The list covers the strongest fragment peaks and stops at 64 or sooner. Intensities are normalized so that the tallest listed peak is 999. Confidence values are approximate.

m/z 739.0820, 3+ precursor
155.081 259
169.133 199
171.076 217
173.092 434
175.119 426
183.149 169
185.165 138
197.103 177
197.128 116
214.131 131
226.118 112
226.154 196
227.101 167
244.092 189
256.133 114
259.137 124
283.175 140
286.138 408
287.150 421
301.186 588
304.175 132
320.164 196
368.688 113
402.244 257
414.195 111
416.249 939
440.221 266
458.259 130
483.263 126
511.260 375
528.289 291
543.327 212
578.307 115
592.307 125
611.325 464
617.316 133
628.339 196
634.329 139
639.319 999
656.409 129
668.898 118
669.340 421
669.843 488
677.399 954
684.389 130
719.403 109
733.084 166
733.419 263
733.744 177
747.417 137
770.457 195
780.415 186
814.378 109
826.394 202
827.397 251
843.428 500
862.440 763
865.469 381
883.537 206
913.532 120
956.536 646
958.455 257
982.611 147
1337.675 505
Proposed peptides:
1) FRSGSVIDQSRVLNLGPITR	0.99
Chemical formula: C96H163N31O29 | Theoretical neutral mass: 2214.2233 Da | Intensity explained: 33% | Measured neutral mass: 2214.224 Da | Order not fixed by the main ion series: F1-R2, S3-V6, Q9-R11, P17-T19
Peak identities: y12(2+) 677.399 | b8 862.440 | y18(2+) 956.536 | y1 175.119 | b2-17 287.150 | b16(2+) 865.469 | parent-17(3+) 733.419 | y5 543.327 | y8 883.537 | y7 770.457 | b14(2+) 780.415 | parent-18(3+) 733.084 | y9 982.611 | b6 634.329 | b7 747.417 | b11(2+) 617.316 | b2 304.175 | y6 656.409 | y2-17 259.137 | y12-17(2+) 668.898

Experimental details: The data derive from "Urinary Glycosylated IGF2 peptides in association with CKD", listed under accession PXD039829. organism=Homo sapiens. Conditions of this sample: material: urine; method: CE-MS/MS, Orbitrap Velos, positive mode, HCD. Digestion protocol: none (no protease).